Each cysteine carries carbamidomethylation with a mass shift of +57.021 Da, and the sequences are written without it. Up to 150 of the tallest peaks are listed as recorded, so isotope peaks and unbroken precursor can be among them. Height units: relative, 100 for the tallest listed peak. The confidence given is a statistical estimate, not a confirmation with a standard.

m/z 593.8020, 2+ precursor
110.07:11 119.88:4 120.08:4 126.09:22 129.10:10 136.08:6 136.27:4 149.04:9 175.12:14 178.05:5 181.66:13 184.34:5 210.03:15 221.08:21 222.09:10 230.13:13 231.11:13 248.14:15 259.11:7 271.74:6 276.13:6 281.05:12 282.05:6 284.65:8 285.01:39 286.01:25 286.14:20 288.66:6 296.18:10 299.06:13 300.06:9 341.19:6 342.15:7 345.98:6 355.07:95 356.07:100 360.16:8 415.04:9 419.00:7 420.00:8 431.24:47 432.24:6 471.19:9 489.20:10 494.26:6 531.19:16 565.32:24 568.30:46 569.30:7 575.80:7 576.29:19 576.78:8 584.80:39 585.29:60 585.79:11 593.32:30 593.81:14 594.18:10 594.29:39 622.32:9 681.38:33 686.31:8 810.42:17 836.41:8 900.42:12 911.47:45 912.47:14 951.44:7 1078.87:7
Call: QFTELHGQAR (confident, 99%)
PTMs: none | Formula: C51H79N17O16 | Mass error: +0.3 ppm | Matched intensity: 36% | Bond coverage: 6 of 9 | Protein: Possible transcriptional regulatory protein (Rv0348, O06299) | Position in protein: 45-54 | Taxon: Mycobacterium tuberculosis | Residues the ladder does not order: Q1-F2, G7-A9
What each peak is: p-NH3^2 at 585.29 | y4 at 431.24 | y5 at 568.30 | y8 at 911.47 | p-H2O^2 at 584.80 | y6 at 681.38 | y7 at 810.42 | a2 at 248.14 | y1 at 175.12 | y8 13C at 912.47 | p^2 at 593.81 | H immonium at 110.07 | p-NH3^2 13C at 585.79 | b4-NH3 at 489.20 | y5^2 at 284.65 | b3-NH3 at 360.16 | b2-NH3 at 259.11 | y5 13C at 569.30 | y4 13C at 432.24 | y6^2 at 341.19 | b2 at 276.13 | F immonium at 120.08

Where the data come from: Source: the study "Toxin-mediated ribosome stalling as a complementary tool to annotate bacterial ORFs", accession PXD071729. Species of origin: Mycobacterium tuberculosis H37Rv. Proteins were proteolysed with trypsin. Mass spectrometer: Orbitrap Eclipse.